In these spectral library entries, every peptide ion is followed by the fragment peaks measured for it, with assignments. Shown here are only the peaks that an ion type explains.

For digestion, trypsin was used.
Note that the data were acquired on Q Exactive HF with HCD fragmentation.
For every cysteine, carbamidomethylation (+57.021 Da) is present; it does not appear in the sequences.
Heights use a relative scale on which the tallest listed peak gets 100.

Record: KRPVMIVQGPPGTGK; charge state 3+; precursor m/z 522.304
101.071 25 immonium Q
104.053 22 immonium M
129.102 95 y1-H2O+
130.086 57 y1-NH3+
147.113 34 y1+
204.134 17 y2+
278.658 15 y6++
459.256 51 y5+
481.326 17 b4+
556.309 49 y6+
612.365 60 b5+
613.327 100 y7+
697.454 33 a6+
724.362 60 y8-NH3+
725.446 66 b6+
741.388 26 y8+
796.524 25 a7+
824.517 41 b7+
Assignment confidence: 0.99